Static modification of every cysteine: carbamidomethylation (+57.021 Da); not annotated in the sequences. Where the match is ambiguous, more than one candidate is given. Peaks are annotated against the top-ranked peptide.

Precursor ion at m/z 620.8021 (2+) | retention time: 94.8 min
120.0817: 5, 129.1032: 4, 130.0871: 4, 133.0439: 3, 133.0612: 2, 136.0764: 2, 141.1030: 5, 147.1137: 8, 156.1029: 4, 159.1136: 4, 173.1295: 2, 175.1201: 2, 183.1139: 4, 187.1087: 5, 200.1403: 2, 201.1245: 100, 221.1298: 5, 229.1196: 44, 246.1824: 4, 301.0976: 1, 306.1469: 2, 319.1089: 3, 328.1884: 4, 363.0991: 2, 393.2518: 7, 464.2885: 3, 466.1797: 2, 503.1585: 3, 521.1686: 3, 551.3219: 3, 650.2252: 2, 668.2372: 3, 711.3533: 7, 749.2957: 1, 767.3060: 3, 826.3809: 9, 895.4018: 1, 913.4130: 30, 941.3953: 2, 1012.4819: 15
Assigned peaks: Imm-F at 120.0817, y1-H2O at 129.1032, y1-NH3 at 130.0871, Imm-C(cam) at 133.0439, y1 at 147.1137, internal VS-CO at 159.1136, internal VS at 187.1087, a2 at 201.1245, b2 at 229.1196, y2 at 246.1824, internal CSA-H2O at 301.0976, internal SAF at 306.1469, internal CSA at 319.1089, b3 at 328.1884, internal SDC at 363.0991, y3 at 393.2518, y4 at 464.2885, internal CSAF at 466.1797, y5 at 551.3219, y6 at 711.3533, y7 at 826.3809, y8-H2O at 895.4018, y8 at 913.4130, y9 at 1012.4819
Match: N(deam)IVSDCSAFVK
How sure: 0.99
Theoretical neutral mass: 1239.5805 Da
Error: +7.3 ppm
Protein: Long-chain-fatty-acid--CoA ligase 1 (ACSL1, P33121)
Position in protein: 292-302
Protein's organism: Homo sapiens
Precursor neutral mass: 1239.590 Da
Order not fixed by the main ion series: N1-I2

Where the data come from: The biological source of the sample is Homo sapiens. The sample: method: Q Exactive, LC-MS/MS. The proteins underwent trypsin digestion. Peptides were fragmented with HCD.